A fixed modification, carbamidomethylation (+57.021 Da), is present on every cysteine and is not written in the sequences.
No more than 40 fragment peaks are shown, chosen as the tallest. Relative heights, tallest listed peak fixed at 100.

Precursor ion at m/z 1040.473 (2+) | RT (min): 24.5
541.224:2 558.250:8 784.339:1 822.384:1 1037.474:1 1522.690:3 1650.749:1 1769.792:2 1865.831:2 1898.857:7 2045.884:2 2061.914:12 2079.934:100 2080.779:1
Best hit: VDTNQPETSASGANRQNQY (fairly confident)
Elemental formula: C83H130N28O35 | Theoretical neutral mass: 2078.9253 Da | Intensity explained: 88% | Bonds covered: 7 of 18 | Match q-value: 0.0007
Interpreted peaks:
822.384  y(6)
1037.474  y(9)
1522.690  y(14)
1650.749  y(15)
1865.831  y(17)
558.250  b(5)
784.339  b(7)
1898.857  b(18)
541.224  b(5)-NH3
2079.934  p

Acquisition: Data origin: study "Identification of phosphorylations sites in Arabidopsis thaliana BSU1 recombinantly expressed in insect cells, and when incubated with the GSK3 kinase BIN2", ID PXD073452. Origin (species): Arabidopsis thaliana. For digestion, chymotrypsin was used.